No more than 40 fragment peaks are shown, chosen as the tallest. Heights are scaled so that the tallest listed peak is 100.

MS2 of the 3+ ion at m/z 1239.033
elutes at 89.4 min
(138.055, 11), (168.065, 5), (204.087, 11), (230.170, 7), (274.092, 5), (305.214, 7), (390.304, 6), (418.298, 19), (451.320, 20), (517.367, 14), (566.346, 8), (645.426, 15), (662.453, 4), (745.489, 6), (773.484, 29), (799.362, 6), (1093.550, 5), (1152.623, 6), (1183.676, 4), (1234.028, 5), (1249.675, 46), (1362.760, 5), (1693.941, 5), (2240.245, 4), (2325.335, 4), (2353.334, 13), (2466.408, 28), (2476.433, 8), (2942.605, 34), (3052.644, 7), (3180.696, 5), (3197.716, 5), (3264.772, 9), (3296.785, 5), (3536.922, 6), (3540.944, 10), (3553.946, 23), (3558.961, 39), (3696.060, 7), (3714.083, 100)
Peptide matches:
1. [TMTpro]-LVQQPQNASTFINRPALGILPPENFVDK[TMTpro] (fairly confident, 90%)
Elemental formula: C157[13C]14H274N40[15N]4O47; Backbone bonds with an ion: 11 of 27; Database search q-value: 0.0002; From protein: 4-aminobutyrate aminotransferase, mitochondrial (Abat, P50554); Measured neutral mass: 3714.077 Da
What each peak is: intact tag (305.214); a1 (390.304); b1 (418.298); y1 (451.320); b2 (517.367); y2 (566.346); b3 (645.426); a4 (745.489); b4 (773.484); y7 (1152.623); b8 (1183.676); y8 (1249.675); y9 (1362.760); b18 (2240.245); a19 (2325.335); b19 (2353.334); b20 (2466.408); y24 (2942.605); y25-18 (3052.644); y26-18 (3180.696); b27 (3264.772)

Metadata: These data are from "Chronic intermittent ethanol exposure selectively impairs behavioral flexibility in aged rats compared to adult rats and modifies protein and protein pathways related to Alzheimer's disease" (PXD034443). Species of origin: Rattus norvegicus. Recorded for this sample: material: hippocampus; time: young adult (8 weeks old at start); tmt mix: ethanol gavage and water gavage rats; fraction: 14. Proteins were subjected to digestion with trypsin. Which instrument? Q Exactive HF.